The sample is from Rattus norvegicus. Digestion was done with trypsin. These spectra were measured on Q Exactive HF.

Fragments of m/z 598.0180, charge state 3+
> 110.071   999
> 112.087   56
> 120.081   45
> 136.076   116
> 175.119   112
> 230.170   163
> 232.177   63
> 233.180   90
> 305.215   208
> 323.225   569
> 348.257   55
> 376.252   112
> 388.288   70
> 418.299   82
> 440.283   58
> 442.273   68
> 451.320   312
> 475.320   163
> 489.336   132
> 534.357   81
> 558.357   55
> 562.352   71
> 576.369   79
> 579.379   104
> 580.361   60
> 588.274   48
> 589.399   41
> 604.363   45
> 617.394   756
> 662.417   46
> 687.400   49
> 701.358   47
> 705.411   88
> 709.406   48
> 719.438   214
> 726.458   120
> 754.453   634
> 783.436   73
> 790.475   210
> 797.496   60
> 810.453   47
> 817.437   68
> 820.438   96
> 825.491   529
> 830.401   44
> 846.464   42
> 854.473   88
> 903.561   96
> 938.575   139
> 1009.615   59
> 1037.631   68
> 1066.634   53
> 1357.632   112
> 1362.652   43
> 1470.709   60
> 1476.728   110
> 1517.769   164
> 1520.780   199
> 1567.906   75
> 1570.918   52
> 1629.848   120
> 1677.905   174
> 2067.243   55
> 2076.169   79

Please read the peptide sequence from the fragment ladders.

Precursor m/z 598.0180 at 3+ works out to 1791.032 Da neutral mass.

y ions read from the C-terminal end; the starting point is water plus a proton (19.018):
y1 451.320: +432.302 = K(+304.21)
y2 579.379: +128.059 = Q
y4 783.436: +204.057 = perhaps G + M(+15.99) (order unknown)
y5 854.473: +71.037 = A
From the end of the y ladder to the whole peptide (MH+): 937.57 = an open gap

b series, N-terminal end first, starting from the mass of a proton (1.007):
b1 418.299: +417.292 = L/I with the terminal +304.21
b2 489.336: +71.037 = A
b3 617.394: +128.058 = Q
b4 754.453: +137.059 = H
b5 825.491: +71.038 = A
b6 938.575: +113.084 = L/I
b7 1009.615: +71.040 = A
b8 1066.634: +57.019 = G
End of the b ladder to MH+ - H2O: 707.39 = an open gap

The complement of y 579.379 lies 147.03 from b 1066.634: M(+15.99)

Sequence matched: (tmtpro)-LAQHALAGM(ox)QK(tmtpro) (theoretical mass 1791.032 Da). Note that the steps do not separate L from I.

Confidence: 0.99
Marked peaks:
- imm(H), 110.071
- cleaved tag, 305.215
- b1, 418.299
- y1, 451.320
- b2, 489.336
- y2-NH3, 562.352
- y2, 579.379
- a3, 589.399
- b3, 617.394
- y3-CH4SO, 662.417
- y4-CH4SO, 719.438
- a4, 726.458
- b4, 754.453
- y4, 783.436
- y5-CH4SO, 790.475
- a5, 797.496
- b5, 825.491
- y5, 854.473
- y6-CH4SO, 903.561
- b6, 938.575
- b7, 1009.615
- b8, 1066.634